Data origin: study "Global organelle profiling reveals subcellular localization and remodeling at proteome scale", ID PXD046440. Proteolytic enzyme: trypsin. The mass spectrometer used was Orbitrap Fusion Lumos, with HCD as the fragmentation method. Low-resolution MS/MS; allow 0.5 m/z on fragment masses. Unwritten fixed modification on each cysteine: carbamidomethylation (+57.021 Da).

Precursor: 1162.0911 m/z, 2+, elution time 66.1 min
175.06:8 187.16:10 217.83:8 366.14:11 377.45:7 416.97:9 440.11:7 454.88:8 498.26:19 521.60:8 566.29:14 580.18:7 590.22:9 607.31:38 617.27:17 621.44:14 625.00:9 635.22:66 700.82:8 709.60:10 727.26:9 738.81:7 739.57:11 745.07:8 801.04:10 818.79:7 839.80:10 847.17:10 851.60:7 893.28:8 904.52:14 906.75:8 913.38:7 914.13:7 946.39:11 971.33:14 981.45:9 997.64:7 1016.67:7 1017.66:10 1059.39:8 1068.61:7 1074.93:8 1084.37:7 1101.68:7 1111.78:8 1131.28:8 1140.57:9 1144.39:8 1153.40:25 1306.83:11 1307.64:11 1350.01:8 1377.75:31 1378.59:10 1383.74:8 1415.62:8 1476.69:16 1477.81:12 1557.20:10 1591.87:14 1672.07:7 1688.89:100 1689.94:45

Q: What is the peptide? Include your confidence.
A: TSGHDHPDVATMLNILALVYR, almost certain

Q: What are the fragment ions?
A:
175.06,y_1
366.14,b_4-NH3
498.26,b_5
607.31,a_6
617.27,b_6-H2O
621.44,y_5
635.22,b_6
847.17,b_8
904.52,y_16-H2O(2+)
913.38,y_16(2+)
946.39,b_9
971.33,y_17(2+)
1111.78,y_20(2+)
1153.40,prec-H2O(2+)
1306.83,y_11
1307.64,y_11 13C
1377.75,y_12
1378.59,y_12 13C
1476.69,b_14
1477.81,b_14 13C
1591.87,y_14
1688.89,y_15
1689.94,y_15 13C

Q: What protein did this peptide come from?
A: Kinesin light chain 1 (KLC1, Q07866, Homo sapiens), residues 246 to 266 (shared; other genes: 1).

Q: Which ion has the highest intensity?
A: m/z: 1688.89 | Ion: y_15 | Description: the last 15 residues (PDVATMLNILALVYR), charge 1+

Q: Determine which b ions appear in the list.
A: b5, b6, b8, b9 and b14.

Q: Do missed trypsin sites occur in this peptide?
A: There are none.